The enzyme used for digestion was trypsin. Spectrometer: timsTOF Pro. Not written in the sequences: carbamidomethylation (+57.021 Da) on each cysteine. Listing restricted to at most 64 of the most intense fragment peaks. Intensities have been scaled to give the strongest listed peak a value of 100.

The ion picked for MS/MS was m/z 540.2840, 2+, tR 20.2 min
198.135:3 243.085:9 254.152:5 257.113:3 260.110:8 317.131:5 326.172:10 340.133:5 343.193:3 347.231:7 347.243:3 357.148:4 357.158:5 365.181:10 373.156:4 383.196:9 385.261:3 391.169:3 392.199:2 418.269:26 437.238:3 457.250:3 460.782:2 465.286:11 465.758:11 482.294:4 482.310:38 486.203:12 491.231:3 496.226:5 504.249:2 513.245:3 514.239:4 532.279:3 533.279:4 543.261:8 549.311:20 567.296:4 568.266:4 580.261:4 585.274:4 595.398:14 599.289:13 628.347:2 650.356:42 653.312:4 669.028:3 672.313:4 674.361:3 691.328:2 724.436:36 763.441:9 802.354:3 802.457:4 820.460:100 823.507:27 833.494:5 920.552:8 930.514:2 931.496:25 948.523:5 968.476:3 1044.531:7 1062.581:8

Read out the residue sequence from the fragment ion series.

A neutral mass of 1078.553 Da follows from the precursor at m/z 540.2840 with charge 2+.

y fragments, read from the C-terminus, starting with one water and one proton (19.018):
y ion 347.231: +328.213 = unidentified residues
y ion 418.269: +71.038 = A
y ion 549.311: +131.042 = M
y ion 650.356: +101.045 = T
y ion 763.441: +113.085 = L/I
y ion 820.460: +57.019 = G
y ion 948.523: +128.063 = Q
Mass difference, last y ion to MH+: 131.04 = M

Here is the b series, read from the N-terminus and starting from a proton (1.007):
b2 260.110: +259.103 = a gap that fits C(+57.02) + V, or M + Q (order open)
b3 317.131: +57.021 = G

From these steps alone: MQGLTMA<gap 328.213>. Mass does not tell L from I, so L stands for either.

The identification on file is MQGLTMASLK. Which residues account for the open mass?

SLK accounts for the 328.213 gap (calc. 328.211).
The peptide's calculated mass is 1078.551 Da.

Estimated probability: 99%
Marked peaks: 260.110 b2, 317.131 b3, 347.231 y3, 391.169 int TMAS, 418.269 y4, 465.758 y9-H2O(2+), 513.245 b5-H2O, 514.239 b5-NH3, 532.279 y5-NH3, 549.311 y5, 650.356 y6, 763.441 y7, 802.354 b8-H2O, 802.457 y8-H2O, 820.460 y8, 930.514 y9-H2O, 931.496 y9-NH3, 948.523 y9
Likely also present: CPVEIPPIR, charge 2, m/z 540.80; its peaks: 357.158 b3, 385.261 y3, 482.310 y4, 486.203 b4, 595.398 y5, 599.289 b5, 724.436 y6, 823.507 y7